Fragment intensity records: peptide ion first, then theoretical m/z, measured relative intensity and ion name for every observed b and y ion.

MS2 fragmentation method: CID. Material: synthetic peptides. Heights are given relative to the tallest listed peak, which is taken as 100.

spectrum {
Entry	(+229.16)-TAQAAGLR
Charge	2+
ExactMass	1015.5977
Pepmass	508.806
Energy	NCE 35
mz | relative abundance % | ion
175.119 | 30 | y1+
288.203 | 4 | y2+
331.218 | 16 | b1+
343.701 | 2 | y7++
345.224 | 6 | y3+
402.255 | 13 | b2+
416.262 | 12 | y4+
487.299 | 100 | y5+
530.314 | 24 | b3+
601.351 | 34 | b4+
615.357 | 16 | y6+
672.388 | 45 | b5+
686.394 | 37 | y7+
729.409 | 70 | b6+
842.493 | 47 | b7+
}

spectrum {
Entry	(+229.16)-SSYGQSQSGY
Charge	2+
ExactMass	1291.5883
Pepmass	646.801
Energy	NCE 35
mz | relative abundance % | ion
182.081 | 2 | y1+
239.103 | 11 | y2+
317.202 | 5 | b1+
326.135 | 41 | y3+
404.234 | 15 | b2+
454.193 | 15 | y4+
541.225 | 52 | y5+
567.298 | 34 | b3+
624.319 | 51 | b4+
669.284 | 7 | y6+
726.305 | 21 | y7+
752.378 | 74 | b5+
839.410 | 20 | b6+
889.369 | 11 | y8+
967.468 | 100 | b7+
976.401 | 3 | y9+
1054.500 | 25 | b8+
1111.522 | 11 | b9+
}

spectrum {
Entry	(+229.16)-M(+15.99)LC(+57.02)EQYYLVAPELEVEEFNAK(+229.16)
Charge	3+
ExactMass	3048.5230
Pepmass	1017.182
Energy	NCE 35
mz | relative abundance % | ion
376.276 | 53 | y1+
377.206 | 16 | b1+
447.313 | 28 | y2+
490.290 | 7 | b2+
561.356 | 28 | y3+
650.320 | 7 | b3+
654.356 | 2 | y9++
708.424 | 35 | y4+
767.404 | 30 | y11++
779.363 | 12 | b4+
802.922 | 30 | y12++
837.467 | 35 | y5+
852.456 | 12 | y13++
907.422 | 16 | b5+
908.998 | 9 | y14++
966.509 | 56 | y6+
990.530 | 100 | y15++
1065.578 | 19 | y7+
1070.485 | 28 | b6+
1072.062 | 9 | y16++
1136.091 | 5 | y17++
1194.620 | 23 | y8+
1200.612 | 2 | y18++
1233.548 | 14 | b7+
1280.628 | 5 | y19++
1307.704 | 9 | y9+
1346.632 | 21 | b8+
1445.701 | 86 | b9+
1516.738 | 95 | b10+
1533.800 | 21 | y11+
1604.837 | 7 | y12+
}

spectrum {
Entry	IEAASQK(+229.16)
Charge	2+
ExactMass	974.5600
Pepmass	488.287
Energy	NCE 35
mz | relative abundance % | ion
243.134 | 41 | b2+
314.171 | 36 | b3+
331.705 | 6 | y4++
367.224 | 46 | y5++
376.276 | 90 | y1+
385.208 | 36 | b4+
431.745 | 22 | y6++
472.240 | 35 | b5+
504.334 | 50 | y2+
591.366 | 100 | y3+
600.299 | 29 | b6+
662.403 | 35 | y4+
733.441 | 74 | y5+
862.483 | 2 | y6+
}